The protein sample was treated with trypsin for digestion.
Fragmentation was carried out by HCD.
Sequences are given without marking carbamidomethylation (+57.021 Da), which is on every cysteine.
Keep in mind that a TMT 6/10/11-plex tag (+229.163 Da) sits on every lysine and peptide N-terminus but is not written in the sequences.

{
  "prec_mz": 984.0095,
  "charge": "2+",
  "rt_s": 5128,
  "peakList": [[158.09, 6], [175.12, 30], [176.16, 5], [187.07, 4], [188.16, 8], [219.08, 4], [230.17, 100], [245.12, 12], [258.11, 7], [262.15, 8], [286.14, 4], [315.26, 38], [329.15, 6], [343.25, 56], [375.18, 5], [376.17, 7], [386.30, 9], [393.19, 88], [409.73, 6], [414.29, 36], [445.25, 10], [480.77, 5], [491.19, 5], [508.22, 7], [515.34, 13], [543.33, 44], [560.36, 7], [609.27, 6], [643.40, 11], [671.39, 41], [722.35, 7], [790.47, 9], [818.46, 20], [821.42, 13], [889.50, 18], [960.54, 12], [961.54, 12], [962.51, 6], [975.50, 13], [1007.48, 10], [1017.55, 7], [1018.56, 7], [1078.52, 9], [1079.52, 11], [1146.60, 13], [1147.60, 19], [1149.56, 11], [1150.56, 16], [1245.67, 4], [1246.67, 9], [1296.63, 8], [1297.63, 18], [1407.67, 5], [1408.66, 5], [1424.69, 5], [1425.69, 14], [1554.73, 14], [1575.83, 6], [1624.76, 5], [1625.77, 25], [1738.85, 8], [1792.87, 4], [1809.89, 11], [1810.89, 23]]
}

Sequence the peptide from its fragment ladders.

Precursor (2+) at m/z 984.0095: neutral mass 1966.004 Da.

Reading from the C-terminal end, the y series starts at water plus a proton (19.018):
y1 175.12: +156.10 = R
y2 262.15: +87.03 = S
y3 393.19: +131.04 = M
y4 508.22: +115.03 = D
y5 609.27: +101.05 = T
y6 722.35: +113.08 = L/I
y7 821.42: +99.07 = V
y ion 1007.48: +186.06 = possibly W, or A + D, or E + G
y ion 1078.52: +71.04 = A
y ion 1149.56: +71.04 = A
y ion 1296.63: +147.07 = F
y ion 1424.69: +128.06 = Q
y ion 1624.76: +200.07 = possibly A + E
From the final y ion to the full peptide (MH+): 342.25 = L/I with the terminal +229.16

The b series goes from the N-terminus, and its starting value is a proton (1.007):
b1 343.25: +342.24 = L/I with the terminal +229.16
b2 414.29: +71.04 = A
b3 543.33: +129.04 = E
b4 671.39: +128.06 = Q
b5 818.46: +147.07 = F
b6 889.50: +71.04 = A
b7 960.54: +71.04 = A
b8 1017.55: +57.01 = G
b9 1146.60: +129.05 = E
b10 1245.67: +99.07 = V

Peptide match LAEQFAAGEVLTDMSR; calc. mass 1966.003 Da. These steps cannot tell L from I.

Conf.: 0.99
Identified fragments: tag ion at 230.17, y3 at 393.19, b1 at 343.25, b3 at 543.33, b4 at 671.39, a1 at 315.26, b2 at 414.29, y1 at 175.12, b5 at 818.46, b6 at 889.50, y11 M+1 at 1150.56, prec-NH3 2+ at 975.50, a3 at 515.34, y7 at 821.42, b9 at 1146.60, b7 at 960.54, b7 M+1 at 961.54, y2-NH3 at 245.12, y11 at 1149.56, a4 at 643.40, y10 M+1 at 1079.52, y9 at 1007.48, y10 at 1078.52, a5 at 790.47, a2 at 386.30, y2 at 262.15, y12 at 1296.63, y3-NH3 at 376.17, int. EQ at 258.11, y4 at 508.22, y6 at 722.35, b8 M+1 at 1018.56, b8 at 1017.55, y5 at 609.27, y1-NH3 at 158.09, int. AEQ at 329.15, y15 at 1624.76, y13-NH3 M+1 at 1408.66, y13-NH3 at 1407.67, y13 at 1424.69, y3-H2O at 375.18, y4-NH3 at 491.19, b10 at 1245.67, int. GEV at 286.14, int. MS at 219.08, int. GE at 187.07